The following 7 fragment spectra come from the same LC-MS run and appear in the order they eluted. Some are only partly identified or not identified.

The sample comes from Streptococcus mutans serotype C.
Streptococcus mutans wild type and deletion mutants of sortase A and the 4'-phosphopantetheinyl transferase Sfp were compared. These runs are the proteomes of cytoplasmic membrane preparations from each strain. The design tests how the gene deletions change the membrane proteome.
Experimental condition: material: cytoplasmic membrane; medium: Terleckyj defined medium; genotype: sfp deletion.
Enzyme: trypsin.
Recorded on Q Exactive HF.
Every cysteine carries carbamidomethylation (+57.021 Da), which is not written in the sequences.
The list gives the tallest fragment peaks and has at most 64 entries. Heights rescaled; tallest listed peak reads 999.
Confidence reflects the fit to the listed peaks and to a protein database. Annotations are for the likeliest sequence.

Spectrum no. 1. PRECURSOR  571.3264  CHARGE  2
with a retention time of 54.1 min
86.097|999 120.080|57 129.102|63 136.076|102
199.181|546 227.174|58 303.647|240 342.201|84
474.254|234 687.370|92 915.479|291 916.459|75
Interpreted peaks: 474.254 [y4], 687.370 [y6], 915.479 [y8], 227.174 [b2], 342.201 [b3], 129.102 [y1-18], 199.181 [a2], 86.097 [L/I immonium]
Candidate: LIDIVNPTQ[Deamidated]K (leaning)

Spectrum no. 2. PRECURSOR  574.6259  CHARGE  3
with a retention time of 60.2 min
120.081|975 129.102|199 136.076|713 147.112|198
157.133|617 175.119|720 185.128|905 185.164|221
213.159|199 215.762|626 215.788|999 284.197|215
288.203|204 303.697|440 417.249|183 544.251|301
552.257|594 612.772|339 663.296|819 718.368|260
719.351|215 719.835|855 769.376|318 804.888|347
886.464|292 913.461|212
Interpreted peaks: 175.119 [y1], 718.368 [y7], 886.464 [y9], 612.772 [y13^2], 663.296 [y14^2], 719.835 [y15^2], 769.376 [y16^2], 804.888 [y17^2], 185.128 [b2], 284.197 [b3], 157.133 [a2], 185.164 [internal-VL-28], 213.159 [internal-VL]
Candidate: IAVLTSGGDAPGMNAAVR and a sodium ion in place of a proton (+21.982 Da), position not fixed by the fragments (tentative)

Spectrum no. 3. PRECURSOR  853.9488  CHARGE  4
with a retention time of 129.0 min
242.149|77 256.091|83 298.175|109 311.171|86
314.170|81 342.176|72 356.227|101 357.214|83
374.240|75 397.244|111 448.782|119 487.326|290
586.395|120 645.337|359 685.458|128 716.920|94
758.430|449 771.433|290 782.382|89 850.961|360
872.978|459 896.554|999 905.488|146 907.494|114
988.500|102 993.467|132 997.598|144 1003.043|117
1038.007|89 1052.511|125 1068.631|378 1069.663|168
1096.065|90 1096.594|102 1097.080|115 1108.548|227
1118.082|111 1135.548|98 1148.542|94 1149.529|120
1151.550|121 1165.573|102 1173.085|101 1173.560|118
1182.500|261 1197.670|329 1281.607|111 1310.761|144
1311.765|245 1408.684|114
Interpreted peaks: no ion series assigned
Candidate: unidentified

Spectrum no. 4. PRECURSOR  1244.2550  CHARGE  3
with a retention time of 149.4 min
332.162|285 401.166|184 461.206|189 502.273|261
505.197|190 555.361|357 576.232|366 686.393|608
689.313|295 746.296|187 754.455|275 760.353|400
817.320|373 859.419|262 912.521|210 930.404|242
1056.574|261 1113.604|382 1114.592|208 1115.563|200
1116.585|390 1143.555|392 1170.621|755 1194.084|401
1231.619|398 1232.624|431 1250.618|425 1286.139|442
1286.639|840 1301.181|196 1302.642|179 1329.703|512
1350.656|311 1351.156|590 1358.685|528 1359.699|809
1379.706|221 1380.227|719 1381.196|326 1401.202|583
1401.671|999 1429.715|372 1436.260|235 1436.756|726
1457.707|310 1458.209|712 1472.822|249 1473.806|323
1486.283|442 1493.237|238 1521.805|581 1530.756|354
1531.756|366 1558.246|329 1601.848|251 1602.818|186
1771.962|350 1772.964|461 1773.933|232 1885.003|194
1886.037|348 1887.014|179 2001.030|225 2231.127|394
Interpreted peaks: 555.361 [y5], 754.455 [y8], 912.521 [y10], 1056.574 [y12], 1113.604 [y13], 1170.621 [y14], 1358.685 [y16], 1429.715 [y17], 1530.756 [y18], 1143.555 [y25^2], 1194.084 [y26^2], 1250.618 [y27^2], 1286.139 [y28^2], 1350.656 [y29^2], 1401.202 [y30^2], 1457.707 [y31^2], 1493.237 [y32^2], 401.166 [b4], 746.296 [b7], 817.320 [b8], 930.404 [b9], 1286.639 [y28^2 isotope], 1351.156 [y29^2 isotope], 1359.699 [y16 isotope], 1458.209 [y31^2 isotope], 1531.756 [y18 isotope]
Candidate: AAEESEEALTEALTGADMVFITAGMGGGSGTGAAPVIAR with a sodium ion in place of a proton (+21.982 Da); the site is not settled (tentative)

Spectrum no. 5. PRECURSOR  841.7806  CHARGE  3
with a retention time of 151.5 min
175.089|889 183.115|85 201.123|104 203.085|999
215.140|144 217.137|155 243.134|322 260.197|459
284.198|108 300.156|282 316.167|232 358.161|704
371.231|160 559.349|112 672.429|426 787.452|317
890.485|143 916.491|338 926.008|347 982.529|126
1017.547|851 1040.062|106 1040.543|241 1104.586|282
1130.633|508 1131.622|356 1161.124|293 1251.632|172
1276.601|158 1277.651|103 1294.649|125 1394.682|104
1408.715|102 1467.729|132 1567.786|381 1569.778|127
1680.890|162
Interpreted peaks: no ion series assigned
Candidate: unknown

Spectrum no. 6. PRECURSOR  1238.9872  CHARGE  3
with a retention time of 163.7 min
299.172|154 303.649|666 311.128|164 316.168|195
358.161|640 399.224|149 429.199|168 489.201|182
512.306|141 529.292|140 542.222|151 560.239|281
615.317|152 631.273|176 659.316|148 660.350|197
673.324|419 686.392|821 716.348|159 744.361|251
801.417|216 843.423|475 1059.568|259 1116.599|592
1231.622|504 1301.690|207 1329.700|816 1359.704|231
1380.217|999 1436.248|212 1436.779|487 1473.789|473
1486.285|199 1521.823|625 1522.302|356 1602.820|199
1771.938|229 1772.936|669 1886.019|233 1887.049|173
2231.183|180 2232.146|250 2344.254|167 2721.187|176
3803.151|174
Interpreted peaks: no ion series assigned
Candidate: no confident match

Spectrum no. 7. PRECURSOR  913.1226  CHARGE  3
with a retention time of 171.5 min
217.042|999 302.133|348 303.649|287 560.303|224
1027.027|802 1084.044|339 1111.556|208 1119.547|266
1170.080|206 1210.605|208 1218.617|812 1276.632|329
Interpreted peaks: 560.303 [y5], 1027.027 [y19^2], 1084.044 [y20^2], 1170.080 [y22^2], 1218.617 [y23^2], 302.133 [b3]
Candidate: SVDPTANPYLALAVLLESGLDGIENK, carrying a calcium ion in place of two protons (+37.947 Da) at an undetermined site (tentative)